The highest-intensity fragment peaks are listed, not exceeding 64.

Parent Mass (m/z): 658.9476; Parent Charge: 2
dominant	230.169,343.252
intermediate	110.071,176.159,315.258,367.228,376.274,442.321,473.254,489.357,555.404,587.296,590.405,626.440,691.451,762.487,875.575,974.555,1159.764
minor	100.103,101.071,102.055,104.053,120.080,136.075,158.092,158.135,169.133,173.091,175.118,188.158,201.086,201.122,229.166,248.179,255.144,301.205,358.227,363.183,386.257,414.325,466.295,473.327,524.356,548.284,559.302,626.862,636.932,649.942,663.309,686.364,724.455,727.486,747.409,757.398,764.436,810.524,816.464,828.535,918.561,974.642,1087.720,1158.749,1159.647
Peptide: (+229.16)-LVLATTLK(+229.16) [0.99]
PTMs: a TMT 6/10/11-plex tag on the N-terminus and a TMT 6/10/11-plex tag on K8
Error: -2.9 ppm
Share of listed intensity explained: 53%
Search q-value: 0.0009
Protein's organism: Nematostella vectensis
Precursor neutral mass: 1315.881 Da
Order not fixed by the main ion series: none
What each peak is:
230.169 → whole tag
315.258 → a1
343.252 → b1
376.274 → y1
414.325 → a2
442.321 → b2
489.357 → y2
555.404 → b3
590.405 → y3
626.440 → b4
649.942 → p-H2O++
691.451 → y4
727.486 → b5
762.487 → y5
810.524 → b6-H2O
828.535 → b6
875.575 → y6
974.642 → y7

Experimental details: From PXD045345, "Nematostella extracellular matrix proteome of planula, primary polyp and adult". Sample origin: Nematostella vectensis. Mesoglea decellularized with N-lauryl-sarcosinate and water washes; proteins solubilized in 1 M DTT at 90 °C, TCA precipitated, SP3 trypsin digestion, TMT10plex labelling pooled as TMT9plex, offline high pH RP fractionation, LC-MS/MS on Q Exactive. Enzymatic digestion was performed using trypsin. Spectra from Q Exactive.